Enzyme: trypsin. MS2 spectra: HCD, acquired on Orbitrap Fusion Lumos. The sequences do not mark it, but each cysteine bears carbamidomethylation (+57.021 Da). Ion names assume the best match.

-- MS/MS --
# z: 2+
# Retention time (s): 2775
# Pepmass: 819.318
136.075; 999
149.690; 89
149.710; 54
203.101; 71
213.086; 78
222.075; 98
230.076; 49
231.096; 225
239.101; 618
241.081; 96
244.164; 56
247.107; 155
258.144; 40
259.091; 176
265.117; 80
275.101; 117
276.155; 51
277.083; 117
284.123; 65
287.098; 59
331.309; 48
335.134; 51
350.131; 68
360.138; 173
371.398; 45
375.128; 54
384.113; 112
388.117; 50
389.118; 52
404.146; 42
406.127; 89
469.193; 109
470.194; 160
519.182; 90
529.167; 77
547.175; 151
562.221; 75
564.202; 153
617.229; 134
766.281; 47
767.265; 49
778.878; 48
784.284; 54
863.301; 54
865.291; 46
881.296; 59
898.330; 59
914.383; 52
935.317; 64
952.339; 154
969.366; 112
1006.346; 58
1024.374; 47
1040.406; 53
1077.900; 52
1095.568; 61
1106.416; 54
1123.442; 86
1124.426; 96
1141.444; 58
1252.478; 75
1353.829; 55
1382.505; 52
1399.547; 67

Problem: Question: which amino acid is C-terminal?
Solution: Residue: glycine (G).

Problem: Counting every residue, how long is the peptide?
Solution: Its length is 16 residues.

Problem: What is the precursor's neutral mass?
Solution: Using (m/z − 1.00728) × 2, the mass is 1636.621 Da.

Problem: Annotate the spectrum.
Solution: y2 +YG (239.101), b3 +GGD (230.076), b4 +G (287.098), b6 +NY (564.202), b8 +GY (784.284), b9 +N (898.330), b10 +A (969.366), b11 +A (1040.406), b12 +T (1141.444), b14 +EE (1399.547), y3-H2O (350.131), b5-NH3 (384.113), b6-NH3 (547.175), b8-H2O (766.281), b8-NH3 (767.265), b9-NH3 (881.296), b10-NH3 (952.339), b12-H2O (1123.442), b12-NH3 (1124.426), b13-H2O (1252.478), b14-NH3 (1382.505), TE-CO internal (203.101), TE-H2O internal (213.086), TE internal (231.096), EE-H2O internal (241.081), EE internal (259.091), GNY internal (335.134), TEE internal (360.138), Y immonium (136.075)

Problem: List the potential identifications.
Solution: GGDGNYGYNAATEEYG
Certainty: 99%